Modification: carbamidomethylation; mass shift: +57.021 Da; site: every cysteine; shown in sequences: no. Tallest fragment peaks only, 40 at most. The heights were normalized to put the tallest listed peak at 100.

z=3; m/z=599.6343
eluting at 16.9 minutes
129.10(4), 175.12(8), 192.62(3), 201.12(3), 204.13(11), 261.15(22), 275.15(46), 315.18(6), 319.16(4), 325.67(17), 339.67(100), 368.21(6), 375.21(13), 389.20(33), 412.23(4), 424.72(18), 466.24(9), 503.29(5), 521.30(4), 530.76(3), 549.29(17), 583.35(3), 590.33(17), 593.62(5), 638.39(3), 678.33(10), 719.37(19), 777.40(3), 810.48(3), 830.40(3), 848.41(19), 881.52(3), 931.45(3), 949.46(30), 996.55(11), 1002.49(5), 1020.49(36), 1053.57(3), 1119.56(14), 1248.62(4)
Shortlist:
- RGTPHEVATEESLNTR (confidence 0.99)
Modified residues: none; Chemical formula: C73H121N25O28; Calculated monoisotopic mass: 1795.8813 Da; Explained intensity: 80%; Bond coverage: 11 of 15; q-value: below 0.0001; Protein match: Beta-Isopropylmalate dehydrogenase (leuB, Q0RDJ4); Position in protein: 133-148; Neutral mass: 1795.881 Da; Order not fixed by the main ion series: R1-T3, L13-T15
Fragment assignments: y1 175.12, internal SL 201.12, b5²⁺ 275.15, b3 315.18, b6²⁺ 339.67, b7²⁺ 389.20, b4 412.23, b8²⁺ 424.72, b9-H2O²⁺ 466.24, y4 503.29, a5 521.30, b10-H2O²⁺ 530.76, b5 549.29, y5 590.33, precursor-H2O³⁺ 593.62, b6 678.33, y6 719.37, b7 777.40, y7-H2O 830.40, y7 848.41, y8-H2O 931.45, y8 949.46, y9-H2O 1002.49, y9 1020.49, y10 1119.56, y11 1248.62

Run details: Biological source: Frankia alni ACN14a. The digest was prepared with trypsin. The measurements were made on Q Exactive.